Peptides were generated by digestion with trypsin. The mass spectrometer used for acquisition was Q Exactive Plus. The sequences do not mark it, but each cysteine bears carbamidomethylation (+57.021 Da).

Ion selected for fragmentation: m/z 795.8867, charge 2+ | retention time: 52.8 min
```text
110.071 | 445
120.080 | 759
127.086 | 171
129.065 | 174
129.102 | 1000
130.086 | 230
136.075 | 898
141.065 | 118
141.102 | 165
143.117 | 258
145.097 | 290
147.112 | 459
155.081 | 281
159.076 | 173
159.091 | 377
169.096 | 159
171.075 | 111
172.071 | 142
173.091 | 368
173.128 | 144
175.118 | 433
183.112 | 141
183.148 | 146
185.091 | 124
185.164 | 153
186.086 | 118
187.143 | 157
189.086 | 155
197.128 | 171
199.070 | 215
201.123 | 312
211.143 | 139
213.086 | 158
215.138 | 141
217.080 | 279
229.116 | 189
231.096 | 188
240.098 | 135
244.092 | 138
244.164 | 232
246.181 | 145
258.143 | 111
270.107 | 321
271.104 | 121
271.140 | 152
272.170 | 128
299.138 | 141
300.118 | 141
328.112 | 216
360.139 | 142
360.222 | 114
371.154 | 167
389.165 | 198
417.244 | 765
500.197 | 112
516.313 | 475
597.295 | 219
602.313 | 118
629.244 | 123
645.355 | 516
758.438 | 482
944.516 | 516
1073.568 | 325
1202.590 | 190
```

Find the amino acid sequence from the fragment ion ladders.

Charge 2+ and m/z 795.8867 put the neutral mass of the precursor at 1589.759 Da.

y fragments, read from the C-terminus, starting with one water and one proton (19.018):
y1 147.112: +128.094 = K
y2 246.181: +99.069 = V
y3 360.222: +114.041 = N
y4 417.244: +57.022 = G
y5 516.313: +99.069 = V
y6 645.355: +129.042 = E
y7 758.438: +113.083 = L/I
y8 944.516: +186.078 = W
y9 1073.568: +129.052 = E
Subtracting the last y ion from MH+: 517.20 = residues not identified by this step

The b series is read from the N-terminus and starts from a proton (1.007):
b2 173.091: +172.084 = a gap that could be A + T
b4 389.165: +216.074 = a gap that could be D + T, or E + S

Joining the ladders at b 389.165 and y 1073.568: 129.04 = E

Combined: <172.084><216.074>EEWLEVGNVK. These steps give only the mass of each gap. L stands for leucine or isoleucine, which have the same mass.

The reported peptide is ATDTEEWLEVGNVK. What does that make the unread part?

The gap of 172.084 is AT, calculated 172.085.
The gap of 216.074 is DT, calculated 216.075.
The whole peptide comes to 1589.757 Da, against 1589.759 measured.

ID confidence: very high
Fragment ions: 129.102: y1-H2O | 130.086: y1-NH3 | 145.097: a2 | 147.112: y1 | 155.081: b2-H2O | 159.091: imm. W | 173.091: b2 | 246.181: y2 | 270.107: b3-H2O | 271.140: internal VGN | 360.139: internal TEE | 360.222: y3 | 371.154: b4-H2O | 389.165: b4 | 417.244: y4 | 500.197: b5-H2O | 516.313: y5 | 629.244: b6-H2O | 645.355: y6 | 758.438: y7 | 944.516: y8 | 1073.568: y9 | 1202.590: y10